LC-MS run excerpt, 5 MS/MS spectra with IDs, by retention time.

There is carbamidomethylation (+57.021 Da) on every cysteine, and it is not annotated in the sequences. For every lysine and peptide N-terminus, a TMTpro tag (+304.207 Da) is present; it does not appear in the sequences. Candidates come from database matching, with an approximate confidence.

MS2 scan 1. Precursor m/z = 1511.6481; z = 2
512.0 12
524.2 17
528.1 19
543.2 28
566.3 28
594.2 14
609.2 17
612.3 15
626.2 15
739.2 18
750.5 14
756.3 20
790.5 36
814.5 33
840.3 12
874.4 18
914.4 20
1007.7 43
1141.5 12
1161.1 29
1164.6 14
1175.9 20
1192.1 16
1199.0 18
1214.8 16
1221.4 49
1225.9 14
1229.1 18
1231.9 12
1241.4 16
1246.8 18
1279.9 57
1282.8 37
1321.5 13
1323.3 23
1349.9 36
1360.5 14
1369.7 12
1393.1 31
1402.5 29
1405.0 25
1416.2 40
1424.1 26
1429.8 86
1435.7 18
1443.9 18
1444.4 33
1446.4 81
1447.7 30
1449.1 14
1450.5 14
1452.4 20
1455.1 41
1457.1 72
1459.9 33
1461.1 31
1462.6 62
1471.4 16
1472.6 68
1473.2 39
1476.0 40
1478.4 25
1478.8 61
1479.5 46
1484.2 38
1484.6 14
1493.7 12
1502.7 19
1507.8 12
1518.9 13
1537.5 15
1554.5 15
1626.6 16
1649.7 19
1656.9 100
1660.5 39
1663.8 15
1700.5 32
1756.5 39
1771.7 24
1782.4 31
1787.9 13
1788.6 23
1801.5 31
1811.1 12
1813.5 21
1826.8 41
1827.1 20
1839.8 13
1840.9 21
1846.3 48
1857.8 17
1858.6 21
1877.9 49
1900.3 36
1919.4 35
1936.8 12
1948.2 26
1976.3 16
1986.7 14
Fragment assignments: 626.2: y6 | 914.4: y10 | 1164.6: y12 | 1221.4: y13 | 1472.6: y16 | 1700.5: y20 | 1787.9: y21 | 612.3: b3 | 756.3: b5 | 1321.5: b12 | 1435.7: b14 | 1663.8: b18 | 1857.8: b20 | 609.2: y6-17 | 840.3: y9-17 | 1626.6: y19-17 | 594.2: b3-18 | 1360.5: b13-18 | 1839.8: b20-18
Sequences that fit:
1. GSYGSGGGSYGSGGGGGGHGSYGSGSSSGGYR with an M+1 precursor 0.90

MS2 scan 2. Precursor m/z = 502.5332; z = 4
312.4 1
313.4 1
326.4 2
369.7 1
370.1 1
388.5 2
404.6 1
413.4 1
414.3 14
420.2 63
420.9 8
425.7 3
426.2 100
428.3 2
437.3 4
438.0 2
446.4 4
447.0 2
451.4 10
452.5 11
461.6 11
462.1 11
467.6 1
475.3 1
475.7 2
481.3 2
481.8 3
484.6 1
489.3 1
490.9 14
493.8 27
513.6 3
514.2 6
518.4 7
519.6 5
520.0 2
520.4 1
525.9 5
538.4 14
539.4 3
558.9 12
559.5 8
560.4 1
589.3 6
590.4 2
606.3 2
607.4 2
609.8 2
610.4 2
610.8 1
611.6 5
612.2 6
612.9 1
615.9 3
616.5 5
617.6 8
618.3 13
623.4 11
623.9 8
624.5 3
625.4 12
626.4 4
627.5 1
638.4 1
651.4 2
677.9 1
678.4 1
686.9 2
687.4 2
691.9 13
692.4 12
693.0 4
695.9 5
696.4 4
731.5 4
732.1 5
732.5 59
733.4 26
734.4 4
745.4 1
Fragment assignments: 451.4: y1 | 538.4: y2 | 625.4: y3 | 426.2: y8^3+ | 695.9: y9^2+ | 518.4: b2 | 732.5: b4 | 558.9: b7^2+ | 623.4: b8^2+ | 691.9: b9^2+ | 539.4: y2 isotope | 626.4: y3 isotope | 733.4: b4 isotope
Sequences that fit:
1. NVVDVREEHSSK 0.99

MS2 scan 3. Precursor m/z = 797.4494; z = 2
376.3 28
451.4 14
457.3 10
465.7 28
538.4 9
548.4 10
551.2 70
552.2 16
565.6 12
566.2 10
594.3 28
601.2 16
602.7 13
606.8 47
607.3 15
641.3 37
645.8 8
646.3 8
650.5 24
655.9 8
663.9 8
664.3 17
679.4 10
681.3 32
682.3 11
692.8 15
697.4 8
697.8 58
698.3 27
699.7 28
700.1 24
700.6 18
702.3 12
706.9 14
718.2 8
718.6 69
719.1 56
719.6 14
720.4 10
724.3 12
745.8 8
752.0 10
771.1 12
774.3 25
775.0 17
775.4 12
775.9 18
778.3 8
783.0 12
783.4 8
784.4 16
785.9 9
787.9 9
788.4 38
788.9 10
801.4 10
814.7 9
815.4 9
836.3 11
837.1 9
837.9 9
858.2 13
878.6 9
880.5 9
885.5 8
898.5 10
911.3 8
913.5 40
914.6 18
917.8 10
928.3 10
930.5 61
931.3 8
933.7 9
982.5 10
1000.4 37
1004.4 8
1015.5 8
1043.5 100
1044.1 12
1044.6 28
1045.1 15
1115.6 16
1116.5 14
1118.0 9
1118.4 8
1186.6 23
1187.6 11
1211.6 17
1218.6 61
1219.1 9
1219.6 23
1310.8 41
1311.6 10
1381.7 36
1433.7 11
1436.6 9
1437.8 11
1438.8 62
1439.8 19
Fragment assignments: 551.2: y6 | 664.3: y7 | 1218.6: y12 | 376.3: b1 | 601.2: b3 | 702.3: b4 | 801.4: b5 | 930.5: b6 | 1043.5: b7 | 1211.6: b9 | 1310.8: b10 | 1381.7: b11 | 1438.8: b12 | 646.3: y7-18 | 783.4: b5-18 | 784.4: b5-17 | 913.5: b6-17 | 1015.5: a7 | 788.4: p-18^2+ | 552.2: y6 isotope | 914.6: b6-17 isotope | 931.3: b6 isotope | 1311.6: b10 isotope | 1439.8: b12 isotope
Sequences that fit:
1. APQTVELPAVAGH 0.99

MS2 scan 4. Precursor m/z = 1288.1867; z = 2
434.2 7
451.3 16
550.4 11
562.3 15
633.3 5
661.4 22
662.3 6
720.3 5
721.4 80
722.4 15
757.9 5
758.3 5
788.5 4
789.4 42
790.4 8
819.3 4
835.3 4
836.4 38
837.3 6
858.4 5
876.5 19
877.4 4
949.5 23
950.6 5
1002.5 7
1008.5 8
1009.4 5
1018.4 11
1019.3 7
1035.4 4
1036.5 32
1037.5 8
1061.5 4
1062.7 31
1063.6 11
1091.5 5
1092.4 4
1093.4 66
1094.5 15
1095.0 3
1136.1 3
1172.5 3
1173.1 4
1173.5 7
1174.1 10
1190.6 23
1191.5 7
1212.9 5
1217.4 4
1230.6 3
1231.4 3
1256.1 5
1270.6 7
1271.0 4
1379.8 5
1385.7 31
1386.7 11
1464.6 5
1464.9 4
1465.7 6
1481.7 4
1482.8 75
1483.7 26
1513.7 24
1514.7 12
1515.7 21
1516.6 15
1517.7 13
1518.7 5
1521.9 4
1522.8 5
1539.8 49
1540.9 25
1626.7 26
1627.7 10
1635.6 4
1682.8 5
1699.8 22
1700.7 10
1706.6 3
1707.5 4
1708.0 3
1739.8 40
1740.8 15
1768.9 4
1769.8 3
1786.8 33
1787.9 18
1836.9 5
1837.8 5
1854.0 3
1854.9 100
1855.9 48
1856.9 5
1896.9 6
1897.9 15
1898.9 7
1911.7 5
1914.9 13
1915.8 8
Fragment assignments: 451.3: y1 | 550.4: y2 | 721.4: y4 | 836.4: y5 | 949.5: y6 | 1062.7: y7 | 1385.7: y10 | 1482.8: y11 | 1539.8: y12 | 1699.8: y13 | 1786.8: y14 | 1914.9: y15 | 562.3: b2 | 661.4: b3 | 789.4: b4 | 876.5: b5 | 1036.5: b6 | 1093.4: b7 | 1190.6: b8 | 1513.7: b11 | 1626.7: b12 | 1739.8: b13 | 1854.9: b14 | 1911.7: b15 | 1465.7: y11-17 | 1521.9: y12-18 | 1522.8: y12-17 | 1682.8: y13-17 | 1768.9: y14-18 | 1896.9: y15-18 | 1897.9: y15-17 | 858.4: b5-18 | 1018.4: b6-18 | 1172.5: b8-18 | 1173.5: b8-17 | 1836.9: b14-18 | 633.3: a3 | 1008.5: a6 | 662.3: b3 isotope | 722.4: y4 isotope | 790.4: b4 isotope | 837.3: y5 isotope | 877.4: b5 isotope | 950.6: y6 isotope | 1037.5: b6 isotope | 1063.6: y7 isotope | 1094.5: b7 isotope | 1386.7: y10 isotope | 1483.7: y11 isotope | 1514.7: b11 isotope | 1540.9: y12 isotope | 1627.7: b12 isotope | 1700.7: y13 isotope | 1740.8: b13 isotope | 1787.9: y14 isotope | 1855.9: b14 isotope | 1898.9: y15-17 isotope | 1915.8: y15 isotope
Sequences that fit:
1. EQVQSCGPPPELLN(+0.98)GNVK 0.98

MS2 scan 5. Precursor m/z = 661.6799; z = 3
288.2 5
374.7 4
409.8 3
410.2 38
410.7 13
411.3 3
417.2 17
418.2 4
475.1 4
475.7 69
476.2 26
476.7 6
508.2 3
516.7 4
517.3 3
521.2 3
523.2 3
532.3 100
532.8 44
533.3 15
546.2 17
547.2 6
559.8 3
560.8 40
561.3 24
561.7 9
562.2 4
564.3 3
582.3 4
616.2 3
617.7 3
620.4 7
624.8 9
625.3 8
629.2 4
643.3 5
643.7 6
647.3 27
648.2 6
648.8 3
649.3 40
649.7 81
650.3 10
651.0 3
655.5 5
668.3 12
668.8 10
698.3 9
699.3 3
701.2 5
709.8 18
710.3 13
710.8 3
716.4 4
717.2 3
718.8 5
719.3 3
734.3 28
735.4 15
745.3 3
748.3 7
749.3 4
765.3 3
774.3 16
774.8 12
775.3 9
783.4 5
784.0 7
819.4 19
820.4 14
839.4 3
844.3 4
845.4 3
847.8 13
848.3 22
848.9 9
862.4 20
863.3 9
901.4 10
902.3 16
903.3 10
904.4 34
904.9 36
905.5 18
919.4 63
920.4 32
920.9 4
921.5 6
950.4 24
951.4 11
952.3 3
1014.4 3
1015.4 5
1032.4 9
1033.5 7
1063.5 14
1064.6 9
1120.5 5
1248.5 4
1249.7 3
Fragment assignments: 288.2: y2 | 417.2: y3 | 546.2: y4 | 647.3: y5 | 734.3: y6 | 862.4: y7 | 919.4: y8 | 1032.4: y9 | 516.7: y9^2+ | 582.3: y10^2+ | 617.7: y11^2+ | 521.2: b2 | 620.4: b3 | 748.3: b4 | 819.4: b5 | 410.2: b5^2+ | 950.4: b6 | 475.7: b6^2+ | 1063.5: b7 | 532.3: b7^2+ | 1120.5: b8 | 560.8: b8^2+ | 624.8: b9^2+ | 668.3: b10^2+ | 718.8: b11^2+ | 783.4: b12^2+ | 848.3: b13^2+ | 904.9: b14^2+ | 716.4: y6-18 | 901.4: y8-18 | 902.3: y8-17 | 709.8: b11-18^2+ | 774.3: b12-18^2+ | 418.2: y3 isotope | 547.2: y4 isotope | 648.2: y5 isotope | 735.4: y6 isotope | 749.3: b4 isotope | 863.3: y7 isotope | 903.3: y8-17 isotope | 920.4: y8 isotope | 951.4: b6 isotope | 1033.5: y9 isotope | 1064.6: b7 isotope
Sequences that fit:
1. SEVQAMLGQSTEELR with an M+1 precursor 0.99

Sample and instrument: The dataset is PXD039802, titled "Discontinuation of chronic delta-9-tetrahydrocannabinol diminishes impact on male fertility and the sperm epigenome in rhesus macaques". Sample organism: Macaca mulatta. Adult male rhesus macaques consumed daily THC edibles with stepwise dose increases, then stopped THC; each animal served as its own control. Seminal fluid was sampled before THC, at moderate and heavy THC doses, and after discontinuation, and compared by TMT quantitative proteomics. Recorded for this sample: run type: fraction series; material: seminal fluid; mixed conditions: pre-THC, moderate THC, heavy THC and post-discontinuation samples plus pooled reference. The digesting enzyme was trypsin. Spectrometer: Orbitrap Fusion. The fragment scans are low resolution (about ±0.5 m/z).